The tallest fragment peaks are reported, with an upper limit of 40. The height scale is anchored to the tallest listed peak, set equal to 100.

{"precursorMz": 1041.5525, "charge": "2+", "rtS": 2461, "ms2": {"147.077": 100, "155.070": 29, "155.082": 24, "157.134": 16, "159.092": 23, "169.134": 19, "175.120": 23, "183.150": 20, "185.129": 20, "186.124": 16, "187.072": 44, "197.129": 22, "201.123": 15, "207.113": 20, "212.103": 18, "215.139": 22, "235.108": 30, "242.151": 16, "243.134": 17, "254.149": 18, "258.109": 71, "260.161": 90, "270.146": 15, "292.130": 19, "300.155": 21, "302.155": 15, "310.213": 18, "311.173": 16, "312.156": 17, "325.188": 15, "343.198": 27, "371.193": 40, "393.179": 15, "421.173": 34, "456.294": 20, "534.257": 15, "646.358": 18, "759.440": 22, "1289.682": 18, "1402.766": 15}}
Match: GEAIKFLQTIMGIYAGEIQ
Match confidence: 99%
Intensity explained: 64%; Backbone bonds with an ion: 7 of 18; Protein's organism: Nitrospira moscoviensis; Residues whose order the peaks leave open: G1-E2, K5-F6, Q8-E17
Fragment matches: y1 at 147.077; y2 at 260.161; b2 at 187.072; b3 at 258.109; b4 at 371.193; b6 at 646.358; b7 at 759.440; y2-H2O at 242.151; y2-NH3 at 243.134; a4 at 343.198; internal AI-CO at 157.134; internal AI at 185.129; internal TI-H2O at 197.129; internal YA-CO at 207.113; internal TI at 215.139; internal YA at 235.108; internal YAG at 292.130; internal GEI at 300.155; internal IMG at 302.155; internal YAGE at 421.173

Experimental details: Species sampled: Nitrospira moscoviensis. Experimental condition: strain: M-1; genome: NZ_CP011801.1; material: cells; medium: NOB mineral salts medium with nitrite; setting: membrane bioreactor, steady state; extract: membrane protein fraction (DDM solubilised). Proteolysis: trypsin. Acquisition was done on Q Exactive.